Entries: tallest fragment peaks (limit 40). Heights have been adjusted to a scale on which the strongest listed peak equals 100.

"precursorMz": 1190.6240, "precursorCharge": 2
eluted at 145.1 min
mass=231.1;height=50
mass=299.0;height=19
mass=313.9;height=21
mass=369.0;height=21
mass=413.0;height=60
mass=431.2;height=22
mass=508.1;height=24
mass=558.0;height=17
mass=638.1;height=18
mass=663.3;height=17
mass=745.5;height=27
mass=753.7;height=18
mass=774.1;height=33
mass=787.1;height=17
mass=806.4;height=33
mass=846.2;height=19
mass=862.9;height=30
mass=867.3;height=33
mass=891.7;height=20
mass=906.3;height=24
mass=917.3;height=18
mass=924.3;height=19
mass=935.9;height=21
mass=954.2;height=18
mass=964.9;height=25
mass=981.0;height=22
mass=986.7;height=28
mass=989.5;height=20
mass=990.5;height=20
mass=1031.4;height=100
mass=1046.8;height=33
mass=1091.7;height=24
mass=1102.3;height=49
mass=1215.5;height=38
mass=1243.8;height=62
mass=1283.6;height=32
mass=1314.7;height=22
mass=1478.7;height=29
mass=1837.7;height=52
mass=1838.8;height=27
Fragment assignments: b2 (231.1); b4-H2O (413.0); b4 (431.2); y6 (663.3); y8-NH3 (846.2); y8 (862.9); y9-NH3 (917.3); y10 (1031.4); y11 (1102.3); y12 (1215.5); y13 (1314.7)
Candidate: TELSIPVYYVIAPAEASSNLSR - 0.90
Mods: none
Intensity explained: 36%
Bonds covered: 8 of 21
Organism: Cupriavidus necator

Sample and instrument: The sample material stems from Cupriavidus necator H16. Sample details: strain: H16 (ATCC 17699); material: cell pellet; medium: defined minimal medium DSM 55 modified. The digesting enzyme was trypsin. The measurements were made on Orbitrap Fusion Lumos. The fragment scans are low resolution (about ±0.5 m/z).